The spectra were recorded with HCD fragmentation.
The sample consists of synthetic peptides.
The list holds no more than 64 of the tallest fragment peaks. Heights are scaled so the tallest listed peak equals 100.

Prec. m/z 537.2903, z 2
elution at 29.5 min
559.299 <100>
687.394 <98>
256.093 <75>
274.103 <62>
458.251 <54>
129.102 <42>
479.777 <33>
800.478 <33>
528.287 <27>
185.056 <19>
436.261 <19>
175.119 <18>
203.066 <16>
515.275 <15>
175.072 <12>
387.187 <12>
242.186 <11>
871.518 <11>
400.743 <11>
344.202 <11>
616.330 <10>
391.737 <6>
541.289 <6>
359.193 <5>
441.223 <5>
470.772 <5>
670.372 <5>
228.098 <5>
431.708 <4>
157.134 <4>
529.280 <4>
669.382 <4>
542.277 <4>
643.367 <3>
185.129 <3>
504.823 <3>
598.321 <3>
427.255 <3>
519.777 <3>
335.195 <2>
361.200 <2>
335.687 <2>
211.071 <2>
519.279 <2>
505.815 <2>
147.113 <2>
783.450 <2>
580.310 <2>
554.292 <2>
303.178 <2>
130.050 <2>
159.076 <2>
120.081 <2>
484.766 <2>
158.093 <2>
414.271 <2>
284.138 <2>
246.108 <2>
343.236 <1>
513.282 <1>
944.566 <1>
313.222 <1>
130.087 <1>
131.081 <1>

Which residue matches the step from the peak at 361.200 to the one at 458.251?
The spacing of 97.051 matches proline (P), whose residue mass is 97.053.

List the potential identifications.
DSALKTPWR
Confidence: 0.99

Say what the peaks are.
131.081  internal SA-CO
157.134  internal AL-CO
158.093  y1-NH3+
159.076  internal SA
175.072  a2+
175.119  y1+
185.056  b2-H2O+
185.129  internal AL
203.066  b2+
242.186  internal LK
246.108  a3+
256.093  b3-H2O+
274.103  b3+
284.138  internal PW
313.222  internal ALK
335.195  y5-H2O++
335.687  y5-NH3++
343.236  internal LKT
344.202  y5++
359.193  a4+
361.200  y2+
387.187  b4+
391.737  y6-H2O++
400.743  y6++
414.271  internal ALKT
427.255  y7-H2O++
436.261  y7++
441.223  y3-NH3+
458.251  y3+
470.772  y8-H2O++
479.777  y8++
513.282  internal KTPW
528.287  precursor-H2O++
541.289  y4-H2O+
542.277  y4-NH3+
559.299  y4+
598.321  b6-H2O+
616.330  b6+
669.382  y5-H2O+
670.372  y5-NH3+
687.394  y5+
783.450  y6-NH3+
800.478  y6+
871.518  y7+

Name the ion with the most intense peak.
What appears at m/z 559.299 is y4+, namely the last 4 residues (TPWR), charge 1+.